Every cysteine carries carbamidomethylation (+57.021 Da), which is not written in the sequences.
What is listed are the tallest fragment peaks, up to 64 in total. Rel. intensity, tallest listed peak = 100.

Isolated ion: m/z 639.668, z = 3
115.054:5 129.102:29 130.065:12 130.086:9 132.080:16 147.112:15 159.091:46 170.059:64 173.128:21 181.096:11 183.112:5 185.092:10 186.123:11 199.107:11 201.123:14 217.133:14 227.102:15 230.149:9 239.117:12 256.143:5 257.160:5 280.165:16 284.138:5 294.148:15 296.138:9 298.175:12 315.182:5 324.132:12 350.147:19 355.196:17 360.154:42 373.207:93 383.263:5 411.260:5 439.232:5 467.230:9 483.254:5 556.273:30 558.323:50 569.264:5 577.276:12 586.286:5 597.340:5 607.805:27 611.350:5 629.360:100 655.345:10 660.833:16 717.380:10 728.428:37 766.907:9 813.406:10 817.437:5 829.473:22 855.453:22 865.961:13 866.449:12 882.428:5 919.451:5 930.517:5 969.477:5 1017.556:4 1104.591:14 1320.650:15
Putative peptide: WPTVLSESSTTVAGKPEK
Confidence: confident
Competing matches: nothing close
Theoretical neutral mass: 1915.9891 Da
Explained intensity: 64%
Backbone bonds with an ion: 14 of 17
Protein match: Spindlin interactor and repressor of chromatin-binding protein (SPINDOC, Q9BUA3)
Species: Homo sapiens
Observed mass: 1915.982 Da
Residues whose order the peaks leave open: S6-E7, G14-K15, P16-E17
Fragment ions:
629.36	y6
373.21	y3
558.32	y5
159.09	imm. W
728.43	y7
129.10	y1-H2O
829.47	y8
173.13	internal-TV-CO
355.20	y3-H2O
660.83	y13(2+)
280.17	internal-PTV-H2O
1320.65	y13
147.11	y1
227.10	internal-PE
1104.59	y11
201.12	internal-TV
865.96	y17(2+)
298.18	internal-PTV
186.12	internal-GK
199.11	internal-PT
181.10	internal-PT-H2O
717.38	y14(2+)
813.41	b7
130.09	y1-NH3
766.91	y15(2+)
597.34	b5
817.44	y16(2+)
611.35	y6-H2O
930.52	y9
284.14	b2
882.43	b8-H2O
256.14	a2
969.48	b9-H2O
315.18	y6(2+)
411.26	internal-PTVL
183.11	internal-TV-H2O
257.16	internal-AGK
1017.56	y10

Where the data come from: The sample comes from Homo sapiens. For these spectra the fragmentation method was HCD.